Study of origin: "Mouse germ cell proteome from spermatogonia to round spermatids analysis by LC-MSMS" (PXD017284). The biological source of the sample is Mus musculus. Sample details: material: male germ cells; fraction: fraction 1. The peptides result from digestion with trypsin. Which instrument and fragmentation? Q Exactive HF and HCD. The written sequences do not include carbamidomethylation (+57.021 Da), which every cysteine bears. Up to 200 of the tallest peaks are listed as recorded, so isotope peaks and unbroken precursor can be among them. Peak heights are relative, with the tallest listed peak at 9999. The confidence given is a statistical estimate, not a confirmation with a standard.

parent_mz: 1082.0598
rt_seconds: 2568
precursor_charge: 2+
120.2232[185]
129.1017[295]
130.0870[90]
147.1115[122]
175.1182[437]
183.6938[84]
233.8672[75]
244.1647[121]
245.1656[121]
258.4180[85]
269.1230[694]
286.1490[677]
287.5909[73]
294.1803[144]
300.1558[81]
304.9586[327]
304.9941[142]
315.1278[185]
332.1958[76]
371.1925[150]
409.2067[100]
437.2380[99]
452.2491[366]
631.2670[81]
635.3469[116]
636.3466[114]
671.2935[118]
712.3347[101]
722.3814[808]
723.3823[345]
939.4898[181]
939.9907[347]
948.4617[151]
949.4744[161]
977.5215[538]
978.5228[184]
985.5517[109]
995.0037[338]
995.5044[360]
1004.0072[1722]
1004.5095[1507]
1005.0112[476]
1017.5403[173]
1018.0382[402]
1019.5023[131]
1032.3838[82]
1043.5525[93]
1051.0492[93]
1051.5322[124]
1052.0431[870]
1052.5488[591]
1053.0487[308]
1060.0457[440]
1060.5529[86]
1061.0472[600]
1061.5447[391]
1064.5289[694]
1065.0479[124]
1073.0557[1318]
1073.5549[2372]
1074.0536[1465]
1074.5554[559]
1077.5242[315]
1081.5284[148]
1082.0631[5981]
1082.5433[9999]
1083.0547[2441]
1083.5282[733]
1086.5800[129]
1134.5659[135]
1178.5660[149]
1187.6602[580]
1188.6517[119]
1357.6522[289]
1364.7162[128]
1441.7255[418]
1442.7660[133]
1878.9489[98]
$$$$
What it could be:
  ERPPIEPEETPPRPSLYR 0.90
Chemical formula: C96H151N27O30
Precursor error: -3.2 ppm
Explained intensity: 39%
Protein: Acylglycerol kinase, mitochondrial (Agk, Q9ESW4)
Precursor neutral mass: 2162.105 Da
Ion assignments:
mz,ion
175.12,y1
635.35,y5
985.55,y8
1441.73,y12
939.49,y16 2+
1017.54,y17 2+
286.15,b2
722.38,b6
948.46,b8
1077.52,b9
1178.57,b10
995.00,b17 2+
269.12,b2-NH3
1073.06,p-H2O 2+
1073.55,p-NH3 2+
1082.06,p 2+
437.24,internal PPIE
723.38,b6 13C
939.99,y16 2+ 13C
995.50,b17 2+ 13C
1018.04,y17 2+ 13C
1074.05,p-NH3 2+ 13C
1074.56,p-NH3 2+ 13C2